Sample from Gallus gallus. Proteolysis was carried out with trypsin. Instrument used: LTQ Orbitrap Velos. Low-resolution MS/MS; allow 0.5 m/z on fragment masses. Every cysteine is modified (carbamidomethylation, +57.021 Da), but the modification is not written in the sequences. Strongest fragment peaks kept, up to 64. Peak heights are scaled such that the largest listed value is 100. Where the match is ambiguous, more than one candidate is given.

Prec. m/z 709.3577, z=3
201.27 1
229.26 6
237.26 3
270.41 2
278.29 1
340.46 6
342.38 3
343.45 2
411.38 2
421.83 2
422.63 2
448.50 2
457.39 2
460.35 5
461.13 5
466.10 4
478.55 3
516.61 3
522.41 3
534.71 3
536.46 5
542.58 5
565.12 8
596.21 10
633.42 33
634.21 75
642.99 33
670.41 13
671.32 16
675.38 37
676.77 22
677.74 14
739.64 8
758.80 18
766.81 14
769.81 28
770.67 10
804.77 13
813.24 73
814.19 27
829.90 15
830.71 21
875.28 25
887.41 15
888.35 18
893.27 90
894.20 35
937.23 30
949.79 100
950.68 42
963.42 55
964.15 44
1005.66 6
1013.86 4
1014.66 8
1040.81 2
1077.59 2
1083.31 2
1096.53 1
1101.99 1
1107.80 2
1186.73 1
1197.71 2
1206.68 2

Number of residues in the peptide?
Residues: 18.

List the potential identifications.
VELCSFSGYKIYPGHGRR
Conf.: near certain
Other possibilities: n/a

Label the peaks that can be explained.
949.79 y16 2+, 893.27 y15 2+, 813.24 y14 2+, 633.42 y16 3+, 642.99 b11 2+, 769.81 y13 2+, 676.77 y17 3+, 340.46 y6 2+, 229.26 b2, 1013.86 y17 2+, 478.55 y8 2+, 342.38 b3, 522.41 b9 2+